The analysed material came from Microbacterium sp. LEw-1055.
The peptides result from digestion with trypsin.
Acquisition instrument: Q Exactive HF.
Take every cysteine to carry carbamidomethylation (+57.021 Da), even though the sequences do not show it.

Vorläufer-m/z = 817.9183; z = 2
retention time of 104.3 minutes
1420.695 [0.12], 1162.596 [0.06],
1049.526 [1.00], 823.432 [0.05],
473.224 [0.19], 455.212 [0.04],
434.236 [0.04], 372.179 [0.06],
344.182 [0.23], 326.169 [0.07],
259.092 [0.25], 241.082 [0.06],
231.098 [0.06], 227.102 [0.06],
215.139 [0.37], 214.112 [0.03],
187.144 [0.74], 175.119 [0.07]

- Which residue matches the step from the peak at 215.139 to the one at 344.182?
  The difference is 129.043, which corresponds to glutamate (E), residue mass 129.043.

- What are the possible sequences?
  TIEEIPELFESATR, 99%

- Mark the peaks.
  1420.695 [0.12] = y(12), 1162.596 [0.06] = ?,
1049.526 [1.00] = y(9), 823.432 [0.05] = y(7),
473.224 [0.19] = b(4), 455.212 [0.04] = b(4)-H2O,
434.236 [0.04] = y(4), 372.179 [0.06] = int(IEE),
344.182 [0.23] = b(3), 326.169 [0.07] = b(3)-H2O,
259.092 [0.25] = int(EE), 241.082 [0.06] = int(EE-H2O),
231.098 [0.06] = int(EE-CO), 227.102 [0.06] = int(PE),
215.139 [0.37] = b(2), 214.112 [0.03] = ?,
187.144 [0.74] = a(2), 175.119 [0.07] = y(1)

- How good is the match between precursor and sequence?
  The m/z calculates to 817.9172, so the error is +1.3 ppm.

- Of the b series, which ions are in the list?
  b2, b3 and b4.